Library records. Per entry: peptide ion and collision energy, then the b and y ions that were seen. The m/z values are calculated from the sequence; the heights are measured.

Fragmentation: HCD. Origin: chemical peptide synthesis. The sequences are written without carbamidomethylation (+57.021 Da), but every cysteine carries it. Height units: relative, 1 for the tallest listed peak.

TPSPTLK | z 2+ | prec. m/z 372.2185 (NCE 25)
642.382,0.24 [y6]
545.329,0.36 [y5]
484.240,0.01 [b5]
458.297,0.20 [y4]
383.193,0.01 [b4]
361.245,0.02 [y3]
321.695,1.00 [y6^2]
286.140,0.03 [b3]
273.168,0.02 [y5^2]
260.197,0.03 [y2]
229.652,0.02 [y4^2]
199.108,0.14 [b2]
147.113,0.07 [y1]

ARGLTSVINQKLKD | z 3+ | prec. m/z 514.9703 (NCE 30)
1040.585,0.03 [b10]
912.526,0.03 [b9]
858.504,0.19 [y7]
798.483,0.18 [b8]
745.420,0.43 [y6]
705.433,0.04 [b13^2]
685.399,1.00 [b7]
641.385,0.18 [b12^2]
631.377,0.08 [y5]
586.331,0.55 [b6]
584.844,0.05 [b11^2]
503.319,0.12 [y4]
499.299,0.08 [b5]
429.756,0.16 [y7^2]
399.745,0.03 [b8^2]
398.251,0.03 [b4]
375.224,0.05 [y3]
373.214,0.09 [y6^2]
343.203,0.08 [b7^2]
293.669,0.01 [b6^2]
262.140,0.11 [y2]
134.045,0.18 [y1]

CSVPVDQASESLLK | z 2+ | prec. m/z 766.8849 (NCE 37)
1285.700,0.05 [y12]
1186.631,1.00 [y11]
1089.579,0.22 [y10]
990.510,0.55 [y9]
875.483,0.20 [y8]
747.425,0.25 [y7]
676.388,0.32 [y6]
593.819,0.20 [y11^2]
589.356,0.12 [y5]
460.313,0.28 [y4]
444.191,0.02 [b4]
373.281,0.06 [y3]
347.138,0.51 [b3]
260.197,0.20 [y2]
248.070,0.95 [b2]
147.113,0.20 [y1]

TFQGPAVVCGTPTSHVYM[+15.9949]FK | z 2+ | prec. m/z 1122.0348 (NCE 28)
1641.776,0.08 [y14]
1542.708,0.62 [y13]
1443.640,0.46 [y12]
1283.609,0.31 [y11]
1125.540,0.77 [y9]
1118.530,0.08 [b11]
997.977,0.38 [y18^2]
933.948,1.00 [y17^2]
905.437,0.62 [y16^2]
901.930,0.15 [b17^2]
800.430,0.23 [b8]
703.348,0.08 [y5]
701.362,0.46 [b7]
604.280,0.31 [y4]
441.217,0.08 [y3]

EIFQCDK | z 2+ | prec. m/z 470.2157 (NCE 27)
810.381,0.02 [y6]
697.297,1.00 [y5]
550.229,0.40 [y4]
422.170,0.54 [y3]
405.694,0.02 [y6^2]
349.152,0.56 [y5^2]
275.618,0.02 [y4^2]
262.140,0.08 [y2]
243.134,0.11 [b2]
147.113,0.05 [y1]

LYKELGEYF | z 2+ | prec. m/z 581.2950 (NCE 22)
1048.499,0.31 [y8]
996.504,0.83 [b8]
885.435,1.00 [y7]
833.440,0.93 [b7]
757.340,0.07 [y6]
704.398,0.07 [b6]
647.376,0.33 [b5]
628.298,0.04 [y5]
534.292,0.11 [b4]
524.753,0.04 [y8^2]
515.214,0.13 [y4]
498.755,0.32 [b8^2]
458.192,0.03 [y3]
417.224,0.07 [b7^2]
405.250,0.04 [b3]
329.150,0.81 [y2]
277.155,0.31 [b2]
166.086,0.88 [y1]

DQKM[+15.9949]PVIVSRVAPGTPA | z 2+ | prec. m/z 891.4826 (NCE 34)
1410.777,0.05 [y14]
1340.735,0.03 [b12]
1263.742,1.00 [y13]
1166.689,0.06 [y12]
1067.621,0.16 [y11]
954.537,0.15 [y10]
855.468,0.09 [y9]
833.969,0.01 [y16^2]
828.428,0.01 [b7]
798.432,0.02 [b15^2]
769.940,0.01 [y15^2]
768.436,0.04 [y8]
715.344,0.01 [b6]
519.223,0.17 [b4]
513.267,0.01 [y6]
442.230,0.12 [y5]
372.188,0.23 [b3]
288.155,0.03 [y3]
244.093,0.31 [b2]
187.108,0.40 [y2]

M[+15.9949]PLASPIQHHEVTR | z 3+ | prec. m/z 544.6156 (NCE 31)
1274.660,0.02 [y11]
1203.623,0.02 [y10]
1116.591,0.08 [y9]
1019.538,0.03 [y8]
991.503,0.01 [b9]
906.454,0.15 [y7]
854.444,0.02 [b8]
778.395,0.31 [y6]
742.902,0.33 [y13^2]
726.385,0.03 [b7]
694.376,0.43 [y12^2]
641.337,0.43 [y5]
637.834,0.85 [y11^2]
613.301,0.02 [b6]
602.315,0.77 [y10^2]
558.799,1.00 [y9^2]
516.249,0.06 [b5]
510.273,0.08 [y8^2]
504.278,0.26 [y4]
453.731,0.08 [y7^2]
429.217,0.09 [b4]
389.701,0.18 [y6^2]
375.235,0.10 [y3]
358.180,0.22 [b3]
321.172,0.18 [y5^2]
276.167,0.09 [y2]
245.095,0.21 [b2]
175.119,0.09 [y1]

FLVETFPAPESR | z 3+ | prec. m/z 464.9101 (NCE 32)
904.452,0.02 [y8]
803.405,0.01 [y7]
737.387,0.05 [b6]
656.336,0.28 [y6]
590.318,0.09 [b5]
559.283,0.12 [y5]
488.246,1.00 [y4]
391.194,0.10 [y3]
360.228,0.03 [b3]
328.672,0.07 [y6^2]
262.151,0.03 [y2]
261.160,0.12 [b2]
244.627,0.33 [y4^2]
175.119,0.06 [y1]

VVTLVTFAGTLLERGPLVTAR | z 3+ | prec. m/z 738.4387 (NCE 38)
1057.620,0.05 [y20^2]
1008.086,0.46 [y19^2]
957.562,0.28 [y18^2]
901.020,0.65 [y17^2]
851.486,1.00 [y16^2]
831.497,0.02 [b8]
800.962,0.46 [y15^2]
727.428,0.34 [y14^2]
713.430,0.22 [y7]
691.909,0.30 [y13^2]
663.399,0.07 [y12^2]
656.409,0.07 [y6]
613.392,0.02 [b6]
612.875,0.05 [y11^2]
556.333,0.04 [y10^2]
499.791,0.02 [y9^2]
446.272,0.05 [y4]
435.269,0.15 [y8^2]
413.276,0.10 [b4]
347.204,0.06 [y3]
300.192,0.41 [b3]
246.156,0.04 [y2]
199.144,0.47 [b2]
175.119,0.54 [y1]

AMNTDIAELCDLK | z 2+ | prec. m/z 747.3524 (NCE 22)
1347.592,0.04 [b12]
1291.620,0.34 [y11]
1234.508,0.03 [b11]
1177.577,0.27 [y10]
1076.529,0.44 [y9]
961.502,0.45 [y8]
959.450,0.06 [b9]
848.418,1.00 [y7]
846.366,0.07 [b8]
777.381,0.36 [y6]
717.324,0.09 [b7]
711.834,0.07 [y12^2]
648.339,0.22 [y5]
646.286,0.34 [b6]
589.292,0.02 [y10^2]
535.254,0.20 [y4]
533.202,0.26 [b5]
418.175,0.13 [b4]
375.224,0.09 [y3]
317.128,0.13 [b3]
260.197,0.09 [y2]
203.085,0.16 [b2]
147.113,0.09 [y1]

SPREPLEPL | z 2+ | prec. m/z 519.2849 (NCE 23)
809.415,1.00 [b7]
680.373,0.09 [b6]
470.236,0.01 [b4]
453.738,0.10 [b8^2]
405.211,0.04 [b7^2]
358.197,0.02 [y3]
229.155,0.89 [y2]
132.102,0.02 [y1]

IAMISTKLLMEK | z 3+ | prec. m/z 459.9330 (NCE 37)
1062.623,0.31 [y9]
949.539,1.00 [y8]
862.507,0.29 [y7]
858.512,0.07 [b8]
761.459,0.35 [y6]
745.428,0.09 [b7]
633.364,0.67 [y5]
632.854,0.04 [y11^2]
616.343,0.04 [b11^2]
597.335,0.12 [y10^2]
531.815,0.21 [y9^2]
520.280,0.64 [y4]
475.273,0.29 [y8^2]
431.757,0.09 [y7^2]
407.196,0.58 [y3]
381.233,0.07 [y6^2]
373.217,0.03 [b7^2]
317.186,0.17 [y5^2]
316.169,0.16 [b3]
276.155,0.35 [y2]
185.128,0.56 [b2]
147.113,0.56 [y1]

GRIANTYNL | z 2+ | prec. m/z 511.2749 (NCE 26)
890.448,0.47 [b8]
776.405,1.00 [b7]
613.342,0.75 [b6]
512.294,0.20 [b5]
445.728,0.05 [b8^2]
409.208,0.03 [y3]
398.251,0.09 [b4]
388.706,0.05 [b7^2]
327.214,0.03 [b3]
307.174,0.07 [b6^2]
246.145,0.46 [y2]
214.130,0.02 [b2]
132.102,0.16 [y1]